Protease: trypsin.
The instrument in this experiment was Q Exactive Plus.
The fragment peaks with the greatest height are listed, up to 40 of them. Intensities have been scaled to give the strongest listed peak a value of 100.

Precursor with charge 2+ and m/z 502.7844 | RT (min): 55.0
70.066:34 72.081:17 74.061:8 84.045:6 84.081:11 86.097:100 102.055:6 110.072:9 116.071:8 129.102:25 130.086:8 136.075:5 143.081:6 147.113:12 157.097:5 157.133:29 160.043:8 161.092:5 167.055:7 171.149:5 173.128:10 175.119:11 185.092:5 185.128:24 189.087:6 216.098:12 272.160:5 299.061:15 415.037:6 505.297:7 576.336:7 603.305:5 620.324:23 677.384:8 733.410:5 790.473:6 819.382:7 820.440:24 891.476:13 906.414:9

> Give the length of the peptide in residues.
10 amino acid residues.

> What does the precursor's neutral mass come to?
With 1.00728 as the proton mass, (m/z − 1.00728) × 2 = 1003.554 Da.

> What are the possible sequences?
{"IASLN[Deamidated]GTTVK": 0.98}

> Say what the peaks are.
147.113: y1+ | 505.297: y5+ | 620.324: y6+ | 733.410: y7+ | 820.440: y8+ | 891.476: y9+ | 185.128: b2+ | 272.160: b3+ | 129.102: y1-H2O+ | 130.086: y1-NH3+ | 157.133: a2+ | 72.081: imm. V | 74.061: imm. T | 84.081: imm. K-NH3 | 86.097: imm. L/I

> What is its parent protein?
ABC transporter D family member 1 (ABCD1, Q94FB9), residues 780 to 789; number of other genes with the same peptide: 3.